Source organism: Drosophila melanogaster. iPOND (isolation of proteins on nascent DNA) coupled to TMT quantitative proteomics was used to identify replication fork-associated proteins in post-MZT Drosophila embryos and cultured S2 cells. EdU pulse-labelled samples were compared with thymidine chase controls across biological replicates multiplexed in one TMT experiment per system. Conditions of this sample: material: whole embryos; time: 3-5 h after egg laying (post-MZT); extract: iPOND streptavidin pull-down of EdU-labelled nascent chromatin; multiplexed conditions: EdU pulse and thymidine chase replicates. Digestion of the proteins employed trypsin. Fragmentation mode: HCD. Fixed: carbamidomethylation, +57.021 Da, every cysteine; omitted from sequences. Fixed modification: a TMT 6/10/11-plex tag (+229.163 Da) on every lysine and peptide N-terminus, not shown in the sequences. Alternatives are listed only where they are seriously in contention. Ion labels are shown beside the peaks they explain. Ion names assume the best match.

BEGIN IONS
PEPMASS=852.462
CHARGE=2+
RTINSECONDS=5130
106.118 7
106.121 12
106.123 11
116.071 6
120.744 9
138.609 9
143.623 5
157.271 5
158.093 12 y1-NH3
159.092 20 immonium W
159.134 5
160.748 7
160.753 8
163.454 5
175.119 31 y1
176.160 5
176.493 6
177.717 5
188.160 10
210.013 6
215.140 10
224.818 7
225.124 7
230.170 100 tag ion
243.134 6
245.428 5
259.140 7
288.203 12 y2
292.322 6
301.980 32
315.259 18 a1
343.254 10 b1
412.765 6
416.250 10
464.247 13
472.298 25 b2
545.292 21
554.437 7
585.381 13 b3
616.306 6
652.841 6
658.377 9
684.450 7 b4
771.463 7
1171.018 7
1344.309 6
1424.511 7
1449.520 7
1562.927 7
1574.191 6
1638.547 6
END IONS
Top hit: IELVNDSWTELR (prob. 0.99)
Elemental formula: C73[13C]4H123N18[15N]O24
Theoretical neutral mass: 1702.9093 Da
Matched intensity: 43%
Cleavages seen: 6 of 11
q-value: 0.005
Protein: Ubiquitin-conjugating enzyme E2-22 kDa (Ubc4, P52486)
Residues: 29-40
Taxon: Drosophila melanogaster
Neutral mass: 1702.909 Da